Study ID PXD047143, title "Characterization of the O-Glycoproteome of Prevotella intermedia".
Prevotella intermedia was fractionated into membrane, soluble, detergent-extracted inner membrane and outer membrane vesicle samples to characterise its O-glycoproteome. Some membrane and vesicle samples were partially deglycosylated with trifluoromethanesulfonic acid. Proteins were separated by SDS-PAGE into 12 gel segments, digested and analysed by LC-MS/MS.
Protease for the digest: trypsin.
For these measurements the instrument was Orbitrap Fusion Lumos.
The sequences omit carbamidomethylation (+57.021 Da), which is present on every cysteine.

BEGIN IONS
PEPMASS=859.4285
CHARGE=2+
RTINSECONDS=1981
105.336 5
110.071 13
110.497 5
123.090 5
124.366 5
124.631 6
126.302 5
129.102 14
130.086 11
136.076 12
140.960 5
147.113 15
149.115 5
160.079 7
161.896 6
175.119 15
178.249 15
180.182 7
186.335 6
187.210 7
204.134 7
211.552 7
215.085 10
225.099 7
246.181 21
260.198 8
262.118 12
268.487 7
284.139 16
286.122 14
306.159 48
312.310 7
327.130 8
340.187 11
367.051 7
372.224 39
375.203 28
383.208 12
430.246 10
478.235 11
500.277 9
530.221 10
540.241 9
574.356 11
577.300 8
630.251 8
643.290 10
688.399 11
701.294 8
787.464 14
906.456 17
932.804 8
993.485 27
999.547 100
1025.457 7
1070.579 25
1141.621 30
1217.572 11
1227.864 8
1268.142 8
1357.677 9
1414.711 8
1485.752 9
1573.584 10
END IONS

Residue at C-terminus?
Lysine (K)

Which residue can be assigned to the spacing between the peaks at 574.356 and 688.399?
The two peaks differ by 114.043; this matches asparagine (N), residue mass 114.043.

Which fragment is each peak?
147.113 → y1 +K
260.198 → y2 +I
574.356 → y5 +NSL
688.399 → y6 +N
787.464 → y7 +V
999.547 → y9 +PD
500.277 → y9^2+
1070.579 → y10 +A
1141.621 → y11 +A
1414.711 → y14 +GSE
1485.752 → y15 +A
129.102 → y1-H2O
130.086 → y1-NH3
215.085 → b2-H2O
286.122 → b3-H2O
630.251 → b7-H2O
701.294 → b8-H2O
540.241 → internal PDVNN

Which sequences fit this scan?
MTAGSEAAPDVNNSLIK (near certain, 99%)

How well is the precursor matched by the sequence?
Calc. m/z 859.4249, error +4.2 ppm.

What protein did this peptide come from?
Uncharacterized protein (CTM46_00960, A0A2D3LHS0), residues 86 to 102 (other genes whose proteins hold it: 4).

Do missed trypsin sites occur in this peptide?
Zero.